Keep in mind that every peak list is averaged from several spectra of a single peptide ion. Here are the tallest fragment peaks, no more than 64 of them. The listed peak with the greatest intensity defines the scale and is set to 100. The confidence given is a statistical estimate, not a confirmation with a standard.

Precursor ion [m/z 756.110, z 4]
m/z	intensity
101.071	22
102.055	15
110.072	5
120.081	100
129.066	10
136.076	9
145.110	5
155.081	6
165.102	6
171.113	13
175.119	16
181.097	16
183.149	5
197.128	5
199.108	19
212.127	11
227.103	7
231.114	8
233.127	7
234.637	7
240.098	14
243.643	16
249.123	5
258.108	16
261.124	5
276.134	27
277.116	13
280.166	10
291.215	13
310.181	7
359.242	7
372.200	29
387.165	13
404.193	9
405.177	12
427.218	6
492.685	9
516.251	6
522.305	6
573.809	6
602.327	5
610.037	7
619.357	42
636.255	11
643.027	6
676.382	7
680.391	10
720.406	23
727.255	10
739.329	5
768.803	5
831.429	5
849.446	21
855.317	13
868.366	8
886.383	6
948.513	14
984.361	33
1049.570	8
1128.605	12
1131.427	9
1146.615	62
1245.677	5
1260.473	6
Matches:
1) (itraq4)-ASS(ph)PC(cam)QEFEQFQIVPTVETPYLAR 75%
2) (itraq4)-AS(ph)SPC(cam)QEFEQFQIVPTVETPYLAR 25%
These differ only in where the modification sits.
Protein: Kinesin-like protein KIF1B (Kif1b, Q60575) | Location: 1657-1680 | Taxon: Mus musculus
Explained peaks, assuming the first:
101.071  immonium Q
102.055  immonium E
120.081  immonium F
136.076  immonium Y
145.110  tag ion
171.113  PT-CO internal
175.119  y1
181.097  PT-H2O internal
197.128  VP internal
199.108  PT internal
233.127  PY-CO internal
240.098  QE-H2O internal
249.123  EF-CO internal
258.108  QE internal
261.124  PY internal
276.134  QF internal
277.116  EF internal
310.181  y5(2+)
359.242  y3
372.200  b3-H3PO4
387.165  QEF-H2O internal
404.193  QFQ internal
405.177  QEF internal
427.218  PTVE internal
522.305  y4
573.809  y10(2+)
602.327  y5-NH3
619.357  y5
720.406  y6
727.255  b5
831.429  y7-H2O
849.446  y7
855.317  b6
886.383  b7-H3PO4
948.513  y8
984.361  b7
1049.570  y9
1128.605  y10-H2O
1131.427  b8
1146.615  y10
1245.677  y11
1260.473  b9

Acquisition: The biological material was derived from Mus musculus. The fragments were produced by HCD.